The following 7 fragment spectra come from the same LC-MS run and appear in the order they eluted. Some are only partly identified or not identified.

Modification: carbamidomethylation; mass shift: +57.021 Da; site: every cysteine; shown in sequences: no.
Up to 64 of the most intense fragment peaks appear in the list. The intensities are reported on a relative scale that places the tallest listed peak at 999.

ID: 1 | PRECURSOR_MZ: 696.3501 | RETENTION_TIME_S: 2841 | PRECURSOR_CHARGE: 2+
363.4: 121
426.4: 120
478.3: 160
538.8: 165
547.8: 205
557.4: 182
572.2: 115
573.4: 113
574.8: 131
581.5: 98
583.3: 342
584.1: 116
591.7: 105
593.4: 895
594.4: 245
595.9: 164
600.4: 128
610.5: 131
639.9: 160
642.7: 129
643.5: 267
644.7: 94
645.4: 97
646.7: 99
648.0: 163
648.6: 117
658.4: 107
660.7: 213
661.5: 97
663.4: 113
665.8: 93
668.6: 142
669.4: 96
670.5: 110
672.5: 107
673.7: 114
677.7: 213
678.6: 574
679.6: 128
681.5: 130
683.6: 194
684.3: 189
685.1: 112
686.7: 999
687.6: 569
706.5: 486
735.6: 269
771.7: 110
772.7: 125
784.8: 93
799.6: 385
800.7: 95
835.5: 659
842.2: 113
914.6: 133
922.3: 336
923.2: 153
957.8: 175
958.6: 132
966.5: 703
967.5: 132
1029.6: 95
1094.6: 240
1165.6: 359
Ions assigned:
* 593.4 = y5
* 966.5 = y8
* 835.5 = y7
* 706.5 = y6
* 799.6 = b7
* 1165.6 = y10
* 583.3 = y10^2+
* 594.4 = y5 13C
* 1094.6 = y9
* 557.4 = b5
* 478.3 = y4
* 639.9 = y11^2+
* 914.6 = b8
* 967.5 = y8 13C
* 363.4 = y3
* 426.4 = b4
* 1029.6 = b9
* 800.7 = b7 13C
Leading candidate: LLAQMEIN(+0.98)DSTR (prob. 0.99)
Bonds covered: 9 of 11
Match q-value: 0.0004
Protein: Neurobeachin (Nbea, Q9EPN1)
Order not shown by the fragments: S10-R12

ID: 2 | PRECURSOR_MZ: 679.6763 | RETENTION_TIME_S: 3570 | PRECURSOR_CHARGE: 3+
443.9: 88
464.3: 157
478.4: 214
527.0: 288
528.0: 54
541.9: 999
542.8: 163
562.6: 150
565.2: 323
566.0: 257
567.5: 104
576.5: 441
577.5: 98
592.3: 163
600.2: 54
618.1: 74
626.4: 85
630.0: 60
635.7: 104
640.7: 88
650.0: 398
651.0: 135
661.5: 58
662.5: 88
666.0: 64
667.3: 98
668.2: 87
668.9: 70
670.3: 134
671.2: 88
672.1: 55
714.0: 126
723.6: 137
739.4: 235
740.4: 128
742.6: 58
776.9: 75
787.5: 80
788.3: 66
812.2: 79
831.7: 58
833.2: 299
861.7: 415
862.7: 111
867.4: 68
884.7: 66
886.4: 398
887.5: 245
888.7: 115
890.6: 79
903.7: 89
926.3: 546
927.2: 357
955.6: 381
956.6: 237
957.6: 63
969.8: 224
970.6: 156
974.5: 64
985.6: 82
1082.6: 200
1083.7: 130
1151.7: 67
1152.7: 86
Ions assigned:
* 541.9 = y9^2+
* 926.3 = y16^2+
* 576.5 = b11^2+
* 861.7 = y15^2+
* 886.4 = y7
* 650.0 = b12^2+
* 955.6 = b9
* 833.2 = y14^2+
* 527.0 = b10^2+
* 887.5 = y7 13C
* 956.6 = b9 13C
* 739.4 = y6
* 969.8 = y17^2+
* 478.4 = b9^2+
* 1082.6 = y9
* 592.3 = y5
* 464.3 = y4
* 723.6 = b13^2+
* 1083.7 = y9 13C
* 740.4 = y6 13C
* 567.5 = b11-18^2+
* 443.9 = y7^2+
* 985.6 = y8
* 787.5 = b14^2+
* 1151.7 = b11
Leading candidate: VSEGPR(+14.02)PFAPVFFQSDDK (prob. 0.80)

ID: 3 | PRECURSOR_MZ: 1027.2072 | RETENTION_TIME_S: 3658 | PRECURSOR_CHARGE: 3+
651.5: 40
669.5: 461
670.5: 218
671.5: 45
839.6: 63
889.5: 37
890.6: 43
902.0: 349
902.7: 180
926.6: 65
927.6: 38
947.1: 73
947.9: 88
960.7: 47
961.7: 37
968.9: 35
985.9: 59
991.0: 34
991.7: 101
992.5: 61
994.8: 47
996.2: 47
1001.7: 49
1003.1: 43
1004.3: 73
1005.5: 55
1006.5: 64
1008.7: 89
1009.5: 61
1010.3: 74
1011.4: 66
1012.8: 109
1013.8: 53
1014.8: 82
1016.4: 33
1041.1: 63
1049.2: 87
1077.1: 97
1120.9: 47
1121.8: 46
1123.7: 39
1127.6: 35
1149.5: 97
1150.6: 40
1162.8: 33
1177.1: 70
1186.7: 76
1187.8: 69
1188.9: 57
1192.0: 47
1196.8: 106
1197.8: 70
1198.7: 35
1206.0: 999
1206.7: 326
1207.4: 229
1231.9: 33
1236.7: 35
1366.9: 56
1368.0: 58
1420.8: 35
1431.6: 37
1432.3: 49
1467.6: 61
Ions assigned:
* 1206.0 = b24^2+
* 669.5 = y6
* 670.5 = y6 13C
* 1012.8 = b20^2+
* 1196.8 = b24-18^2+
* 1149.5 = b23^2+
* 1077.1 = b21^2+
* 1186.7 = b12
* 947.1 = y18^2+
* 1187.8 = b12 13C
* 926.6 = y9
* 927.6 = y9 13C
Leading candidate: SDPAVLHPGQALPPTTLSLQESGLPPQEAK with an M+1 precursor (prob. 0.60); else SDPAVLHPGQALPPTTLSLQ(+0.98)ESGLPPQEAK (prob. 0.05); else SDPAVLHPGQ(+0.98)ALPPTTLSLQESGLPPQEAK (prob. 0.05)

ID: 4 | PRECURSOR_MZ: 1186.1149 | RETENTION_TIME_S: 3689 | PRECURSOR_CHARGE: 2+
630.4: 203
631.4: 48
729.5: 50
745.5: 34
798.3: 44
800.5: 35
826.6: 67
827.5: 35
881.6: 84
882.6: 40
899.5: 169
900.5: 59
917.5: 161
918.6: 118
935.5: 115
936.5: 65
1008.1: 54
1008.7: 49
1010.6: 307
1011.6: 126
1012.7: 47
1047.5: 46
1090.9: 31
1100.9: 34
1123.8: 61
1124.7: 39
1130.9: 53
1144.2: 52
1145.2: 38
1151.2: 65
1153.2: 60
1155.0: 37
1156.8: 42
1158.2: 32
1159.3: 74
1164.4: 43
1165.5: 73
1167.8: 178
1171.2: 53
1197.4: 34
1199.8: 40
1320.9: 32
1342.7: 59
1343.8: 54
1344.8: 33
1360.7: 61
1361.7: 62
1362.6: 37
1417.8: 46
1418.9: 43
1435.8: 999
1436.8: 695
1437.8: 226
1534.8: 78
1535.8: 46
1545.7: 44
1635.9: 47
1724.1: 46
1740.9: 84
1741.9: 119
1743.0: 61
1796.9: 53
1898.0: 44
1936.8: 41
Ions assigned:
* 1435.8 = y14
* 1436.8 = y14 13C
* 1010.6 = y9
* 630.4 = y5
* 917.5 = b9-18
* 1011.6 = y9 13C
* 918.6 = b9-18 13C
* 935.5 = b9
* 1740.9 = b18
* 1534.8 = y15
* 826.6 = y7
* 936.5 = b9 13C
* 1361.7 = b14 13C
* 1360.7 = b14
* 1123.8 = y10
* 1342.7 = b14-18
* 1343.8 = b14-18 13C
* 729.5 = y6
* 631.4 = y5 13C
* 1635.9 = y16
* 1535.8 = y15 13C
* 1417.8 = y14-18
* 1124.7 = y10 13C
* 827.5 = y7 13C
Leading candidate: TATSITCTVPGGTLPSPVPVCVR with an M+1 precursor (prob. 0.90)
Bonds covered: 8 of 22
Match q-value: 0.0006
Protein: Plexin-D1 (Plxnd1, Q3UH93)
Order not shown by the fragments: T1-C7, P10-T13, P15-S16, P19-R23

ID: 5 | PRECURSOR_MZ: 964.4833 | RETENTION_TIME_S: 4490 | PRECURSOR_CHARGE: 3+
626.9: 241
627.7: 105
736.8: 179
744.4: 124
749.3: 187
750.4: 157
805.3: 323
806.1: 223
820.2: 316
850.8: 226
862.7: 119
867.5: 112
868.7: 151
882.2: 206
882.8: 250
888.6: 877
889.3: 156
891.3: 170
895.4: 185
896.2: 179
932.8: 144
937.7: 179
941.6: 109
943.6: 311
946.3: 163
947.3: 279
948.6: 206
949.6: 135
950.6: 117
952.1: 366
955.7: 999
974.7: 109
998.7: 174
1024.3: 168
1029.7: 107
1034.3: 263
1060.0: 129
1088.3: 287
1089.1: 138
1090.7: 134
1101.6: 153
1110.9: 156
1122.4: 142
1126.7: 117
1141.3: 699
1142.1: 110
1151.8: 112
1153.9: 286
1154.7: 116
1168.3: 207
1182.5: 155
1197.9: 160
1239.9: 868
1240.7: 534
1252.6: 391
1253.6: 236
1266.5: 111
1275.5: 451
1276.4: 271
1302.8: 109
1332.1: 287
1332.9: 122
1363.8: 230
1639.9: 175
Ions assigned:
* 1141.3 = y20^2+
* 1252.6 = y11
* 820.2 = b15^2+
* 1034.3 = y18^2+
* 626.9 = y11^2+
* 1253.6 = y11 13C
* 1639.9 = b15
* 998.7 = y17^2+
* 1197.9 = y21^2+
* 1090.7 = y19^2+
* 867.5 = y7
* 1302.8 = y23^2+
Leading candidate: DN(+0.98)GPLITLADEKEELPNSSTPFLFDK (prob. 0.50); else DNGPLITLADEKEELPNSSTPFLFDK with an M+1 precursor (prob. 0.35)
Protein: Neurobeachin (Nbea, Q9EPN1)

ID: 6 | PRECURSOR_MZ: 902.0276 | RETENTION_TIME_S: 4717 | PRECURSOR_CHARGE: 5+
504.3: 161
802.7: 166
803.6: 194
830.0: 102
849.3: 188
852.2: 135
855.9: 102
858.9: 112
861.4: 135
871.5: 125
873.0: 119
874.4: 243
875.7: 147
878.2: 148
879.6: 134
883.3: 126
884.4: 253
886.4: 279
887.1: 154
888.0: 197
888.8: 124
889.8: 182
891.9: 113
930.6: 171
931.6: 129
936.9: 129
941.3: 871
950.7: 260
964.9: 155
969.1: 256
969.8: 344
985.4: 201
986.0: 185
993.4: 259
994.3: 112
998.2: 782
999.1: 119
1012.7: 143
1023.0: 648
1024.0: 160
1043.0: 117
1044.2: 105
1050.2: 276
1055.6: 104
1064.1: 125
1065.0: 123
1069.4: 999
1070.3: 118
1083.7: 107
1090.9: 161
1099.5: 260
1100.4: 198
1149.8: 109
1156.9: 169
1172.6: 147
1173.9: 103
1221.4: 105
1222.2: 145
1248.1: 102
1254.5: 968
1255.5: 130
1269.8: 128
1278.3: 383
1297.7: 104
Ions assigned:
* 1069.4 = y28^3+ or y19^2+
* 849.3 = y8
* 1297.7 = y12
Leading candidate: ACGEVDLPSELQDLEDAIHHHQGIYEHITLAYSEVSQDGK with an M+2 precursor (prob. 0.85)
Bonds covered: 2 of 39
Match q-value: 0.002
Protein: Triple functional domain protein (Trio, Q0KL02)
Order not shown by the fragments: A1-I28, T29-Y32, S33-K40

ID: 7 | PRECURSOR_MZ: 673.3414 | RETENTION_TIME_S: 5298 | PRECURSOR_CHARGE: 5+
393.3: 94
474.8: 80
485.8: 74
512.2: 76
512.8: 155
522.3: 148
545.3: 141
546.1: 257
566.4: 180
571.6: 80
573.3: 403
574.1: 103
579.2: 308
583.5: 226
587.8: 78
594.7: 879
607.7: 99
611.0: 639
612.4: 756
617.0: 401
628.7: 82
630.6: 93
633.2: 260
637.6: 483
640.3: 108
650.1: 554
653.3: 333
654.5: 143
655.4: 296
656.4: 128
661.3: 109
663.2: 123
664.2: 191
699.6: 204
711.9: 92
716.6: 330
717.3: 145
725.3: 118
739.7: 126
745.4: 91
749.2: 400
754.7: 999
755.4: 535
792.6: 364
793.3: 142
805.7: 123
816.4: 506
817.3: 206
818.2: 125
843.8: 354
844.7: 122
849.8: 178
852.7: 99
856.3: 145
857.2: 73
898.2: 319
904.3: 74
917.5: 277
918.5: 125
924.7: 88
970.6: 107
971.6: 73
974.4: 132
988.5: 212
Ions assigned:
* 816.4 = y6
* 792.6 = b21^3+
* 843.8 = y22^3+
* 653.3 = y5
* 917.5 = y7
* 988.5 = y8
* 817.3 = y6 13C
* 566.4 = a5
* 522.3 = y4
* 654.5 = y5 13C
* 918.5 = y7 13C
* 393.3 = y3
* 711.9 = b12^2+
* 904.3 = b24^3+
Leading candidate: HDLIN(+0.98)QLQHNHALVTLVAENLATYMESMR (prob. 0.25); else HDLINQLQHNHALVTLVAENLATYMESMR with an M+1 precursor (prob. 0.25); else HDLINQLQHN(+0.98)HALVTLVAENLATYMESMR (prob. 0.20); else HDLINQ(+0.98)LQHNHALVTLVAENLATYMESMR (prob. 0.10)

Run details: The biological material was derived from Mus musculus. Sample conditions: run type: fraction series; material: brain; extract: whole proteome, in-gel tryptic digest; fraction: 2. Cleavage enzyme: trypsin. Data were collected with CID fragmentation on LTQ Orbitrap. Low-resolution MS/MS; allow 0.5 m/z on fragment masses.